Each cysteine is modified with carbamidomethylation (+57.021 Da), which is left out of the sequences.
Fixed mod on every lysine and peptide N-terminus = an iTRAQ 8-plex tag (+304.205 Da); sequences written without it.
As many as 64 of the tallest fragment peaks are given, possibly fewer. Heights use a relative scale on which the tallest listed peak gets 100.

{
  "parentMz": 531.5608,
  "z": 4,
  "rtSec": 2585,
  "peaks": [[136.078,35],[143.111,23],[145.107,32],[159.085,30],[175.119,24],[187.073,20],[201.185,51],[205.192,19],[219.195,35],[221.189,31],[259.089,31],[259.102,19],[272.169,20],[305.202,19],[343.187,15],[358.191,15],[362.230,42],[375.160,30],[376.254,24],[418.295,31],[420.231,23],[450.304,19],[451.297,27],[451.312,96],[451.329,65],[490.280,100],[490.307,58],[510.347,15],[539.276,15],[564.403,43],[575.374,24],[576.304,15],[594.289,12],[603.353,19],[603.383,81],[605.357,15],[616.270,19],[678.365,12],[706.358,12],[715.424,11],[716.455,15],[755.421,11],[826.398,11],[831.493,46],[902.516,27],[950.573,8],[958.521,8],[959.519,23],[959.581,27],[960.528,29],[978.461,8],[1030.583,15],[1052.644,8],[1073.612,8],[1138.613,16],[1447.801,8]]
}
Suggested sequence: GQLIDAGITSADILK
Estimated confidence: firm
Modifications: only the fixed ones
Molecular formula: C80[13C]14H163N23[15N]2O29
Calculated monoisotopic mass: 2122.2459 Da
Precursor error: -15.0 ppm
Bond coverage: 10 of 14
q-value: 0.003
Ions assigned:
- 362.230: b1
- 451.312: y1
- 490.280: b2
- 564.403: y2
- 575.374: a3
- 603.383: b3
- 716.455: b4
- 831.493: b5
- 902.516: b6
- 950.573: y6
- 959.519: b7

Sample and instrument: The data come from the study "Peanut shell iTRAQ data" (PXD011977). Sample: Arachis hypogaea. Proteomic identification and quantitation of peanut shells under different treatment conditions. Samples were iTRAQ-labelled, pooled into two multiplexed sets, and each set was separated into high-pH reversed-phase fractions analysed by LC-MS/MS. Sample conditions: run type: fraction series; material: shell; extract: high-pH reversed-phase peptide fraction; itraq channels: mixed treatment conditions. The protein sample was treated with trypsin for digestion. Mass spectrometer used: TripleTOF 5600.